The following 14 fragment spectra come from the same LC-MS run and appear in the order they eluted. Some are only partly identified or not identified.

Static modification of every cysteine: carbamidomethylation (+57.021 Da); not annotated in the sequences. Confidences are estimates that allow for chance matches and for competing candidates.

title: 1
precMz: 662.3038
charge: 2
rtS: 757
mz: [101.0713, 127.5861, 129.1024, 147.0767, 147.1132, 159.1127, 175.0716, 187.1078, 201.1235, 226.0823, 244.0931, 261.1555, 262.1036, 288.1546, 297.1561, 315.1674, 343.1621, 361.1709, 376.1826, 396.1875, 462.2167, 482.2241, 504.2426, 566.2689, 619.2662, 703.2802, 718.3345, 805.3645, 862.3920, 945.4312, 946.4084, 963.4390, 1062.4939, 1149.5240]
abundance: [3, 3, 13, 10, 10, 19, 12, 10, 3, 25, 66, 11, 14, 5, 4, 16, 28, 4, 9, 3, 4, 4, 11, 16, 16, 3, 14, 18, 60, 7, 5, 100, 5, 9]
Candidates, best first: {"SSSVTGSPDQDNK isolated at M+2": "strong"}
Molecular formula: C51H84N16O25 | Calculated monoisotopic mass: 1320.5794 Da | Precursor neutral mass: 1322.593 Da (M+2 peak)
Peak annotations:
101.0713	Imm-Q
129.1024	y1-H2O
147.0767	a2
147.1132	y1
175.0716	b2
244.0931	b3-H2O
261.1555	y2
262.1036	b3
288.1546	int(SVT)
343.1621	b4-H2O
361.1709	b4
376.1826	y3
462.2167	b5
504.2426	y4
619.2662	y5
946.4084	b10

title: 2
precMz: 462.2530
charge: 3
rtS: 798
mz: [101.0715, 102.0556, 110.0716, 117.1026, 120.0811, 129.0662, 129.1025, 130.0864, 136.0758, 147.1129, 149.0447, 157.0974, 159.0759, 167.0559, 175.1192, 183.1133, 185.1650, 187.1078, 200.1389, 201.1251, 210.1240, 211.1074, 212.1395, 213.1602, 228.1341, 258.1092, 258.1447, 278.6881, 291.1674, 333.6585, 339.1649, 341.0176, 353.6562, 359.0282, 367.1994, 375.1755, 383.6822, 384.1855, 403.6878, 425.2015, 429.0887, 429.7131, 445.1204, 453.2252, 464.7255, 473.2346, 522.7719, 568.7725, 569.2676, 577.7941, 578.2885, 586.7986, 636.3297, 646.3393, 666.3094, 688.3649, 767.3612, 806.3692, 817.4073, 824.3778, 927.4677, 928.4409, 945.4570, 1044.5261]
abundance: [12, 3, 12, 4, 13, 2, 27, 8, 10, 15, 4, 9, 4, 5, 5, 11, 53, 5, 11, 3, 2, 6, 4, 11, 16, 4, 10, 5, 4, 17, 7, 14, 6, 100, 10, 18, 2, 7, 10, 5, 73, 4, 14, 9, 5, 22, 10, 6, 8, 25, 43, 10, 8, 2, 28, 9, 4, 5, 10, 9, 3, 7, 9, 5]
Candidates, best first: unknown
Precursor neutral mass: 1383.737 Da

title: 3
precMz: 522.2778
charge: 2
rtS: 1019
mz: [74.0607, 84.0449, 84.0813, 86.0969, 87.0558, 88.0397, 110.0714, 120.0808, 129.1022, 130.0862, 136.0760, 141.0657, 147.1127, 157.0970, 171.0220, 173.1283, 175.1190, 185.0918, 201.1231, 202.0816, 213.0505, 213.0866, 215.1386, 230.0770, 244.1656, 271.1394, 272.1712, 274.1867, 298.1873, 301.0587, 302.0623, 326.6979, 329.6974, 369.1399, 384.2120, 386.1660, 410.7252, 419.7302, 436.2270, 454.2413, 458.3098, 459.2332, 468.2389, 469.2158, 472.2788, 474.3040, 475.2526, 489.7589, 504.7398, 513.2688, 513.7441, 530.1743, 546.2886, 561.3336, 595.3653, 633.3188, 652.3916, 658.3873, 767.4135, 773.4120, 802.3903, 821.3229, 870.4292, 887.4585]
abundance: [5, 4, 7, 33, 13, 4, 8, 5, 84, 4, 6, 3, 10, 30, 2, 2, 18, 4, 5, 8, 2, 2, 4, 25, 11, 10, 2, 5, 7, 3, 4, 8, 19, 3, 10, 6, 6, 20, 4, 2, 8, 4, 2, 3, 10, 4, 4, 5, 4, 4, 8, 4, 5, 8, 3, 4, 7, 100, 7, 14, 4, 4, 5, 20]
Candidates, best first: none found
Precursor neutral mass: 1042.541 Da

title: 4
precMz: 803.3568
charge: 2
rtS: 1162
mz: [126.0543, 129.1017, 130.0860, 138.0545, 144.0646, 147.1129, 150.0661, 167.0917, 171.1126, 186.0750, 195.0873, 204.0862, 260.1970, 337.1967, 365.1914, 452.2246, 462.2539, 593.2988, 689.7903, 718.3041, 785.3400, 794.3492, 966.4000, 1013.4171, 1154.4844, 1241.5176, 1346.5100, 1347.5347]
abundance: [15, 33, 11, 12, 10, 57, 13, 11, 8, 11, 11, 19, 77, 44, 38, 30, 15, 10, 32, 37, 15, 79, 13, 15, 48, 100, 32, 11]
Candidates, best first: unidentified
Precursor neutral mass: 1604.699 Da

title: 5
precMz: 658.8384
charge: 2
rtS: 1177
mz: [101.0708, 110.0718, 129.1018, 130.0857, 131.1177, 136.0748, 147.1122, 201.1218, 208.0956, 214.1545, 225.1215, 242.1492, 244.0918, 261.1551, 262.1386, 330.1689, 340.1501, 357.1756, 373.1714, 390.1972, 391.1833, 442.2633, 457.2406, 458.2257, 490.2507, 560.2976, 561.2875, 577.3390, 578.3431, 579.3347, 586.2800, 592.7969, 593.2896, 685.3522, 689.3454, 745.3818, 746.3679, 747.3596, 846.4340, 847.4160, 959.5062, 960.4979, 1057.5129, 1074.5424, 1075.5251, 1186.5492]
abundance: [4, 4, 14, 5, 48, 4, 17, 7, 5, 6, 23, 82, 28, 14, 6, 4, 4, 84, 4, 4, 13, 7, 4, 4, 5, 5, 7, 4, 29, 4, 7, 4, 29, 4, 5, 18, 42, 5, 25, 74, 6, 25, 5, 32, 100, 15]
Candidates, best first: {"IQEVTGQAVEN[Deamidated]K": "very strong"}
Molecular formula: C55H93N15O22 | Calculated monoisotopic mass: 1315.6620 Da | Precursor neutral mass: 1315.662 Da
Peak annotations:
101.0708	Imm-Q
129.1018	y1-H2O
130.0857	y1-NH3
147.1122	y1
201.1218	int(VT)
214.1545	a2
225.1215	b2-NH3
242.1492	b2
262.1386	y2
357.1756	int(QEV)
373.1714	y3-H2O
391.1833	y3
458.2257	int(QEVT)
490.2507	y4
561.2875	y5
593.2896	y11-H2O^2
689.3454	y6
746.3679	y7
847.4160	y8
1057.5129	y10-H2O
1075.5251	y10
1186.5492	y11-NH3

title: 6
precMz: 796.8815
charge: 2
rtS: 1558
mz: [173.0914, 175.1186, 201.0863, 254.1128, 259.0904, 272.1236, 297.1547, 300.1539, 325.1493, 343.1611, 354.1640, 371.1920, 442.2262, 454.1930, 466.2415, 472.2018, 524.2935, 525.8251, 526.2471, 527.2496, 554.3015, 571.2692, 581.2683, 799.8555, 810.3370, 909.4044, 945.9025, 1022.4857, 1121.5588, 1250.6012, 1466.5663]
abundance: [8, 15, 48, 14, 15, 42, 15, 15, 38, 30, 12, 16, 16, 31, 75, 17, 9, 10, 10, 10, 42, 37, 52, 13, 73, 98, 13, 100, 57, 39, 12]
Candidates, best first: {"EAAAEVIVNDN[Deamidated]GAYR": "very strong"}
Molecular formula: C67H105N19O26 | Calculated monoisotopic mass: 1591.7478 Da | Precursor neutral mass: 1591.748 Da
Peak annotations:
173.0914	a2
175.1186	y1
201.0863	b2
254.1128	b3-H2O
272.1236	b3
300.1539	int(AEV)
325.1493	b4-H2O
343.1611	b4
371.1920	int(AAEV)
442.2262	int(IVND)
454.1930	b5-H2O
466.2415	y4
472.2018	b5
571.2692	b6
581.2683	y5
810.3370	y7
909.4044	y8
1022.4857	y9
1121.5588	y10
1250.6012	y11

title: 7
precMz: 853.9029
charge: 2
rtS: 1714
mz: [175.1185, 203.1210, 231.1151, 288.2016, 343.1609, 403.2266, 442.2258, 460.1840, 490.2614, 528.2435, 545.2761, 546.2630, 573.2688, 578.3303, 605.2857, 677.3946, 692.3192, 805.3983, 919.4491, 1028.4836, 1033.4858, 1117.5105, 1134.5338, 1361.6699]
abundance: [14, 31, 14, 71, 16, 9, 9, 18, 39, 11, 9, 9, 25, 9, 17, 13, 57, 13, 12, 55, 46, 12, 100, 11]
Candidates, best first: {"MVDNITNNISN[Deamidated]SDLR": "very strong"}
Molecular formula: C68H115N21O28S | Calculated monoisotopic mass: 1705.7941 Da | Precursor neutral mass: 1705.791 Da
Peak annotations:
175.1185	y1
203.1210	a2
231.1151	b2
288.2016	y2
343.1609	int(DNI)
403.2266	y3
442.2258	int(VDNI)
460.1840	b4
490.2614	y4
545.2761	a5
573.2688	b5
605.2857	y5
692.3192	y6
805.3983	y7
919.4491	y8
1033.4858	y9
1117.5105	y10-NH3
1134.5338	y10
1361.6699	y12

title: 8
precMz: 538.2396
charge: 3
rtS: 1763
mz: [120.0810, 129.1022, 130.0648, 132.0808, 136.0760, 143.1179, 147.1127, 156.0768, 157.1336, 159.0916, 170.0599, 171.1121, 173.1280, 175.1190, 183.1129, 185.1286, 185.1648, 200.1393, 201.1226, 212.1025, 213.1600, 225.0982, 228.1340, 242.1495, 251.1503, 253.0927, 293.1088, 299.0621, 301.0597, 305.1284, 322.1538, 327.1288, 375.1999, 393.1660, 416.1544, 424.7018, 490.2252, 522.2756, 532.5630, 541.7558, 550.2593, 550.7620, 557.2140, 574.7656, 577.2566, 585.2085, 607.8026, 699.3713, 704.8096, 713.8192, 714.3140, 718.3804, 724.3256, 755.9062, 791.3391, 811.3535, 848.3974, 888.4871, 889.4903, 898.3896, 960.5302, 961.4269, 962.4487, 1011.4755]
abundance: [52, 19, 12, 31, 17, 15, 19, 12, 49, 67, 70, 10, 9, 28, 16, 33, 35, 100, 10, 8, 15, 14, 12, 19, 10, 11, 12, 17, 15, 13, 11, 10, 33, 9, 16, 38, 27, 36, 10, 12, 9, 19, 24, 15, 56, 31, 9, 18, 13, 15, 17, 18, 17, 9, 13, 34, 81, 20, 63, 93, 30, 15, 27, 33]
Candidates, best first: {"WYN[Deamidated]HISSFSDAER": "strong"}
Molecular formula: C72H97N19O24 | Calculated monoisotopic mass: 1611.6954 Da | Precursor neutral mass: 1611.697 Da
Peak annotations:
120.0810	Imm-F
136.0760	Imm-Y
159.0916	Imm-W
175.1190	y1
293.1088	b4-NH3^2
322.1538	a2
375.1999	y3
393.1660	b6-NH3^2
416.1544	int(YN[Deamidated]H)
490.2252	y4
532.5630	precursor-NH3^3
574.7656	y10^2
577.2566	y5
585.2085	b4-NH3
704.8096	y12-H2O^2
713.8192	y12^2
724.3256	y6
811.3535	y7
898.3896	y8
1011.4755	y9

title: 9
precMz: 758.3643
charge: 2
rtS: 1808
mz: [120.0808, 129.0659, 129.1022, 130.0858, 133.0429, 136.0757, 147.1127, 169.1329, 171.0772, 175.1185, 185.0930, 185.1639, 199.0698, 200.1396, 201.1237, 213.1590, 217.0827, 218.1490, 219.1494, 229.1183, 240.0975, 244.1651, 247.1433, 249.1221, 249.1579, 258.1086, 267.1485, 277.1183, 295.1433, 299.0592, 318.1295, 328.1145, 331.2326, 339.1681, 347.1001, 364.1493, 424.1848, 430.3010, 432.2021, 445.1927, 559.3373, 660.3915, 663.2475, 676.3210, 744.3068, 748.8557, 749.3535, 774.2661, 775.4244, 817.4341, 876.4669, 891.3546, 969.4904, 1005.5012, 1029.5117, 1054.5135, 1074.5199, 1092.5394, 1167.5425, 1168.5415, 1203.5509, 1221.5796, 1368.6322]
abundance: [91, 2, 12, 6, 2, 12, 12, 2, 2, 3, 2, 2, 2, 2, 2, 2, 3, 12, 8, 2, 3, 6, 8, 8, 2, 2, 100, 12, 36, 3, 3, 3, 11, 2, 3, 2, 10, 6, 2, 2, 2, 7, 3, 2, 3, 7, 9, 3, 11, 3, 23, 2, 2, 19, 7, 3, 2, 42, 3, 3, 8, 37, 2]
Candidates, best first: {"FFESETDTEVIAK": "very strong"}
Molecular formula: C68H102N14O25 | Calculated monoisotopic mass: 1514.7141 Da | Precursor neutral mass: 1514.714 Da | Termini: one end was not made by the enzyme
Peak annotations:
120.0808	Imm-F
129.1022	y1-H2O
130.0858	y1-NH3
147.1127	y1
185.1639	int(VI-CO)
199.0698	int(ES-H2O)
200.1396	y2-H2O
201.1237	y2-NH3
213.1590	int(VI)
217.0827	int(ES)
218.1490	y2
229.1183	int(EV)
249.1221	int(FE-CO)
267.1485	a2
277.1183	int(FE)
295.1433	b2
318.1295	int(SET)
331.2326	y3
364.1493	int(FES)
424.1848	b3
430.3010	y4
445.1927	int(DTEV)
559.3373	y5
660.3915	y6
676.3210	y12-NH3^2
749.3535	precursor-H2O^2
775.4244	y7
876.4669	y8
1005.5012	y9
1074.5199	y10-H2O
1092.5394	y10
1221.5796	y11

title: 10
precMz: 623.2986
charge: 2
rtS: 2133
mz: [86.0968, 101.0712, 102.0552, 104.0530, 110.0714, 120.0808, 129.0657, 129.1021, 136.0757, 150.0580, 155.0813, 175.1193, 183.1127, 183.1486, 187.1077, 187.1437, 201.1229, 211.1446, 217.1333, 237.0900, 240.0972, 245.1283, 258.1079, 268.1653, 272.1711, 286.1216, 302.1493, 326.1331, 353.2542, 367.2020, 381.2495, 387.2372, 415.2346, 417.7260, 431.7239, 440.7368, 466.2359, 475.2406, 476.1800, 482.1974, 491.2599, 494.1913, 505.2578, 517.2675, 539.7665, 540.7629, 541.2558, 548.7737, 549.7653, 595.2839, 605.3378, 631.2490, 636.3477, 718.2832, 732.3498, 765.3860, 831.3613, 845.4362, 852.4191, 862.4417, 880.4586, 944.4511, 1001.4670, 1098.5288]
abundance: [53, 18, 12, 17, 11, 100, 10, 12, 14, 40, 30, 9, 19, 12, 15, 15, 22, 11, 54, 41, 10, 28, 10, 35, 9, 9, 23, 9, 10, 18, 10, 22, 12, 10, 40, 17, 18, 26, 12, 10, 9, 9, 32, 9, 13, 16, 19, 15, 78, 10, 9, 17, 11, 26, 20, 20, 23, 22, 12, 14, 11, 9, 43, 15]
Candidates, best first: {"FPGLLSHQESM": "very strong"}
Molecular formula: C55H84N14O17S | Calculated monoisotopic mass: 1244.5860 Da | Precursor neutral mass: 1244.583 Da | Termini: one end was not made by the enzyme
Peak annotations:
86.0968	Imm-L/I
101.0712	Imm-Q
102.0552	Imm-E
104.0530	Imm-M
110.0714	Imm-H
120.0808	Imm-F
150.0580	y1
155.0813	int(PG)
183.1127	int(LS-H2O)
201.1229	int(LS)
217.1333	a2
237.0900	y2
240.0972	int(QE-H2O)
245.1283	b2
258.1079	int(QE)
268.1653	int(PGL)
302.1493	b3
381.2495	int(PGLL)
387.2372	a4
415.2346	b4
440.7368	b8^2
476.1800	y4-H2O
482.1974	int(SHQE)
494.1913	y4
505.2578	b9^2
539.7665	b10-H2O^2
540.7629	y10-H2O^2
541.2558	y10-NH3^2
548.7737	b10^2
549.7653	y10^2
605.3378	int(PGLLSH)
631.2490	y5
718.2832	y6
831.3613	y7
880.4586	b8
944.4511	y8
1001.4670	y9
1098.5288	y10

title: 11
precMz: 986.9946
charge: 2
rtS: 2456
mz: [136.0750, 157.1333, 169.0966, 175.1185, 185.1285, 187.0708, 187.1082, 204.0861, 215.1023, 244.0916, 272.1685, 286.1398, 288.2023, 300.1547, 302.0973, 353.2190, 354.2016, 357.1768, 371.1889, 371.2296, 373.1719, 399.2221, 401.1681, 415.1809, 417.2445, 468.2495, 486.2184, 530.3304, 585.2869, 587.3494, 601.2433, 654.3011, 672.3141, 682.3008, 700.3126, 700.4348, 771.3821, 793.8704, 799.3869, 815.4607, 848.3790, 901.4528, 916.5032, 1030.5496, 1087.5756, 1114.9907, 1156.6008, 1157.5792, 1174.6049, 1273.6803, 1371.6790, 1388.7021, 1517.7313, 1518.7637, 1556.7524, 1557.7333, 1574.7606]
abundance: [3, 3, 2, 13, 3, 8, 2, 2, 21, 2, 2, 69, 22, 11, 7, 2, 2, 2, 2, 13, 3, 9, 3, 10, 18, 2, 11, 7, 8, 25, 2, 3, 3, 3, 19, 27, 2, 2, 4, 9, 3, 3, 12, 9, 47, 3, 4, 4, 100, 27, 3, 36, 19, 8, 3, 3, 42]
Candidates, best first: no peptide assigned
Precursor neutral mass: 1971.975 Da

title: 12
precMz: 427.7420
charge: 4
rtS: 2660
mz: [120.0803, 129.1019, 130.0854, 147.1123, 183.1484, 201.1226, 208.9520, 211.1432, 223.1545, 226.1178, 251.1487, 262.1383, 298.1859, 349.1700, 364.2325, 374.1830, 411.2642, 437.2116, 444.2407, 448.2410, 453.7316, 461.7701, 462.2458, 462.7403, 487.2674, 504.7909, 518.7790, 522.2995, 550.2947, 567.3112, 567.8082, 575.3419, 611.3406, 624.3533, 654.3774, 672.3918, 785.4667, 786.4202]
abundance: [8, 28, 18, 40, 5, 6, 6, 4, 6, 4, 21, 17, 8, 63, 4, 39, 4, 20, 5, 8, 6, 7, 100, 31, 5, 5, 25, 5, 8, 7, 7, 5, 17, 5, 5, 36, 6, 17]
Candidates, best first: unassigned
Precursor neutral mass: 1706.939 Da

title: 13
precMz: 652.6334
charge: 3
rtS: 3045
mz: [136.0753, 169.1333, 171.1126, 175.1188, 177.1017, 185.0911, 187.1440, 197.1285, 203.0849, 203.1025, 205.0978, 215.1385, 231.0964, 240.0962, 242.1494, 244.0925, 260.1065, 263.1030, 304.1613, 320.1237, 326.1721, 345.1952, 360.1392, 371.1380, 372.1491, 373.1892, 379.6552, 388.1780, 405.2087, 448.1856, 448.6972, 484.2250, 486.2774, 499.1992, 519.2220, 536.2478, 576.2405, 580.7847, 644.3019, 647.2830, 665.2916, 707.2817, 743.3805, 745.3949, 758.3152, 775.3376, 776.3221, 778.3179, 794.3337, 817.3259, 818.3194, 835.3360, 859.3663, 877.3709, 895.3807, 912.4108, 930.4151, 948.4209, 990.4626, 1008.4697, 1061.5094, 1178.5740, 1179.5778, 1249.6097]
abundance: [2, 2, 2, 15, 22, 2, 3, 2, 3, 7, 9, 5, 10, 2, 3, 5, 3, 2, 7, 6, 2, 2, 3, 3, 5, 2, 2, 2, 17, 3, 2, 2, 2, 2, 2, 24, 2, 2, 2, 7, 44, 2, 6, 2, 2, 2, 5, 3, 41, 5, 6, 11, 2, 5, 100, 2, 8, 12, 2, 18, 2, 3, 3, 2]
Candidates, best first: unknown
Precursor neutral mass: 1954.878 Da

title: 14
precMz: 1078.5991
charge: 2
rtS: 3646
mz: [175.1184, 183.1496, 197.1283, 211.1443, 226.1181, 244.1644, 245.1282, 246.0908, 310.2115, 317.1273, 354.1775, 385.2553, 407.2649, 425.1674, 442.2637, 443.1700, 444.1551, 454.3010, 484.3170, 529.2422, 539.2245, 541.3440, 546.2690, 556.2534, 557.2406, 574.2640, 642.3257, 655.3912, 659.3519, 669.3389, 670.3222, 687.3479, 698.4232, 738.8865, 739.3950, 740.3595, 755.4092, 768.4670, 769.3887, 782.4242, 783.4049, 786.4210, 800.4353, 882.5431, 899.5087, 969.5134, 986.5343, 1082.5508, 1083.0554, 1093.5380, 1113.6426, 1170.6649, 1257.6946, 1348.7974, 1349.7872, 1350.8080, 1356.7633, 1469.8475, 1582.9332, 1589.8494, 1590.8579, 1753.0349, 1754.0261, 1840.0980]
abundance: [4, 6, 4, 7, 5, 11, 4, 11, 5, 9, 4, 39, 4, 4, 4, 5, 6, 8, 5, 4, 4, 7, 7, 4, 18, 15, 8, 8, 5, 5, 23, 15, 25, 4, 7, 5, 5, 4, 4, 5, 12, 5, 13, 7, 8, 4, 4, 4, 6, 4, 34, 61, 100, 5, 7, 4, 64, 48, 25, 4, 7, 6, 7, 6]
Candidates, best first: unknown
Precursor neutral mass: 2155.184 Da

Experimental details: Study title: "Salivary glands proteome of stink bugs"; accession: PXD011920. Experimental condition: material: salivary glands (mature females); extract: soluble protein, trypsin digest. Proteins were digested with trypsin. Acquisition instrument: Q Exactive Plus.